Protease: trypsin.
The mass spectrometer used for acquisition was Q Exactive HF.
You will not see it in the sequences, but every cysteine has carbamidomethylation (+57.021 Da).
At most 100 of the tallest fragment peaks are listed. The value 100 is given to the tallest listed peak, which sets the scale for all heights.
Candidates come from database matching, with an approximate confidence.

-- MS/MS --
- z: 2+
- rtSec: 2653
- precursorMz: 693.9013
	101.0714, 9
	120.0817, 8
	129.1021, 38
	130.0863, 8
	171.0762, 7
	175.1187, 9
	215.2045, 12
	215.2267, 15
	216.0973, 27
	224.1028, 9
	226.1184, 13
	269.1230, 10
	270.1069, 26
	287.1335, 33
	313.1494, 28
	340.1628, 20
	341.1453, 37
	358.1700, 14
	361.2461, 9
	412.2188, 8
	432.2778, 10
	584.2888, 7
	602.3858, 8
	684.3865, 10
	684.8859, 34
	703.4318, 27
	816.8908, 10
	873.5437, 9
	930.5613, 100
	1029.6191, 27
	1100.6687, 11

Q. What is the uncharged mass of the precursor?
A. The value is 1385.788 Da, the product of (m/z − 1.00728) and 2.

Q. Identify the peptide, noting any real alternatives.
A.
  QSAAVGGITGIALTK (confident, 99%)

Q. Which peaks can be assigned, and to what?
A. 361.2461 [y(3)], 432.2778 [y(4)], 602.3858 [y(6)], 703.4318 [y(7)], 873.5437 [y(9)], 930.5613 [y(10)], 1029.6191 [y(11)], 1100.6687 [y(12)], 216.0973 [b(2)], 287.1335 [b(3)], 358.1700 [b(4)], 129.1021 [y(1)-H2O], 130.0863 [y(1)-NH3], 269.1230 [b(3)-H2O], 270.1069 [b(3)-NH3], 340.1628 [b(4)-H2O], 341.1453 [b(4)-NH3], 101.0714 [a(1)], 684.8859 [prec-H2O++]